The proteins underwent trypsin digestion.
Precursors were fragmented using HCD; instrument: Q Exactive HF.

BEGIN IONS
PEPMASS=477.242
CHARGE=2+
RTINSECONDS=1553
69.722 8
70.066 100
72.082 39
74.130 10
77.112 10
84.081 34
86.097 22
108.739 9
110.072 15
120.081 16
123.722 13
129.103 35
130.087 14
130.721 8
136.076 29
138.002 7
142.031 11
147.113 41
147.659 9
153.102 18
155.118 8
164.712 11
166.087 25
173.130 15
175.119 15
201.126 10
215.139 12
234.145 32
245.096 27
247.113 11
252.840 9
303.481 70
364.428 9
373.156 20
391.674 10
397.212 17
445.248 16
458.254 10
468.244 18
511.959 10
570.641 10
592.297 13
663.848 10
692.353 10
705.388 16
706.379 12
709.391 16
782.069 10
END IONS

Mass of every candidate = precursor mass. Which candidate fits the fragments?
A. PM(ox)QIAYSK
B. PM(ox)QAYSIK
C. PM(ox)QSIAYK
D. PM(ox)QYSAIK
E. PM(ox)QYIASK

A
Matches among the b and y ions: 7 for A, 4 for B, 4 for C, 4 for D and 5 for E.

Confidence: 0.95
Explained peaks: y1 147.11; y2 234.15; y3 397.21; y4 468.24; y6 709.39; b2 245.10; b3 373.16; y1-H2O 129.10; y1-NH3 130.09; imm(P) 70.07; imm(K-NH3) 84.08; imm(L/I) 86.10; imm(Y) 136.08